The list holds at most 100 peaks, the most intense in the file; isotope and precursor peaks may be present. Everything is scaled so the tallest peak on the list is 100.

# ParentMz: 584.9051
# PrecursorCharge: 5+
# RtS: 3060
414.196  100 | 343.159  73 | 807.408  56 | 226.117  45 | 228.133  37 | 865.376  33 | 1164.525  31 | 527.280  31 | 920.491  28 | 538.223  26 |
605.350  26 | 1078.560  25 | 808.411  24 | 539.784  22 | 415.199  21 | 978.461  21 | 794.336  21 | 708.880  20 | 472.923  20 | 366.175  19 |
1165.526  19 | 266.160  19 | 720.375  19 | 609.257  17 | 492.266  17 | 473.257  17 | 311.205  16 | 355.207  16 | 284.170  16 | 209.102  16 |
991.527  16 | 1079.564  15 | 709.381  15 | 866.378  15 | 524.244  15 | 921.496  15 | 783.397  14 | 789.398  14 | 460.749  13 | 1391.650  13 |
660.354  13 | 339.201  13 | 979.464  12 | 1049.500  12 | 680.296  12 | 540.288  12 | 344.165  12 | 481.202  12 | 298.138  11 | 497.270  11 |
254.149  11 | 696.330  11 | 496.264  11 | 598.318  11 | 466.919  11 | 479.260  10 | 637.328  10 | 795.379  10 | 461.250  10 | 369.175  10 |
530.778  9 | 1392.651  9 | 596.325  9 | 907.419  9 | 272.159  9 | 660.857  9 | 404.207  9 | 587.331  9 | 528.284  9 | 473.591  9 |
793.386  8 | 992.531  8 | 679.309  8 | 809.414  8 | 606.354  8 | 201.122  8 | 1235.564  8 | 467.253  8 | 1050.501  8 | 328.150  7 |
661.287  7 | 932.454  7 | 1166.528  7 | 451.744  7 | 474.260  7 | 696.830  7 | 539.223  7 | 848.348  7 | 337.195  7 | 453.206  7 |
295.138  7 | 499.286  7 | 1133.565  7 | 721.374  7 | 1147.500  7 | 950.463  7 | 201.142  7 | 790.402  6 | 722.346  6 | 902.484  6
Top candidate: [Carbamidomethyl]-VADALANAAGHLDDLPGALSALSDLHAHK (confidence 75%); else anything else (confidence 25%)
Observed mass: 2919.489 Da
Matched peaks:
* 201.122 = int(LS)
* 209.102 = int(HA)
* 226.117 = int(PGA)
* 228.133 = b2
* 254.149 = int(ALS-H2O)
* 266.160 = y2-H2O
* 272.159 = int(ALS)
* 284.170 = y2
* 337.195 = y3-H2O
* 339.201 = int(LPGA)
* 343.159 = b3
* 344.165 = b3 13C
* 355.207 = y3
* 366.175 = int(HLD)
* 404.207 = y7++
* 414.196 = b4
* 415.199 = b4 13C
* 451.744 = y8-H2O++
* 453.206 = int(SDLH)
* 460.749 = y8++
* 461.250 = y8++ 13C
* 472.923 = y14+++
* 473.257 = y14+++ 13C
* 473.591 = y14+++ 13C2
* 481.202 = int(HLDD)
* 492.266 = y4
* 496.264 = y9++
* 497.270 = int(PGALSA)
* 499.286 = a5
* 527.280 = b5
* 528.284 = b5 13C
* 530.778 = y10-H2O++
* 539.784 = y10++
* 540.288 = y10++ 13C
* 596.325 = y11++
* 598.318 = b6
* 605.350 = y5
* 606.354 = y5 13C
* 660.354 = y13++
* 660.857 = y13++ 13C
* 696.330 = b14++
* 696.830 = b14++ 13C
* 708.880 = y14++
* 709.381 = y14++ 13C
* 720.375 = y6
* 721.374 = y6 13C
* 783.397 = b8
* 789.398 = y7-H2O
* 790.402 = y7-H2O 13C
* 807.408 = y7
* 808.411 = y7 13C
* 809.414 = y7 13C2
* 902.484 = y8-H2O
* 920.491 = y8
* 921.496 = y8 13C
* 991.527 = y9
* 992.531 = y9 13C
* 1078.560 = y10
* 1079.564 = y10 13C
* 1391.650 = b14
* 1392.651 = b14 13C

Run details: The protease here was trypsin. Fragmentation mode: HCD.